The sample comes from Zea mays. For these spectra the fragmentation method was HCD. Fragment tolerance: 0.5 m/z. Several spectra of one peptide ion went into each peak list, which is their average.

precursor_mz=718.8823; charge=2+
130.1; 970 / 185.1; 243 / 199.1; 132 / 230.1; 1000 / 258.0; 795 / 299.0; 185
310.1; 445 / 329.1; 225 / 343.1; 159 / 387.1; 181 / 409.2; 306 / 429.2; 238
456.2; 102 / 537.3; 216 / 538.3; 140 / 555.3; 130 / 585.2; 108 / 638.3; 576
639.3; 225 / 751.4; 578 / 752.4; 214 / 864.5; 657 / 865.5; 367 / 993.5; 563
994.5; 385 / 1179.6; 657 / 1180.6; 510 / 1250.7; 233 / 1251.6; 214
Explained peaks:
230.1 a2
258.0 b2
864.5 y7
1179.6 y9
751.4 y6
638.3 y5
993.5 y8
1180.6 y9+i
310.1 y2
994.5 y8+i
865.5 y7+i
409.2 y3
1250.7 y10
639.3 y5+i
537.3 y4
752.4 y6+i
1251.6 y10+i
555.3 b4-H2O
Likeliest peptide: WAWELLTQVYK
P(correct): 99%
Not ruled out: none
Mods: none
Calculated monoisotopic mass: 1435.7500 Da
Share of listed intensity explained: 75%
Bonds covered: 9 of 10
Residues the ladder does not order: Y10-K11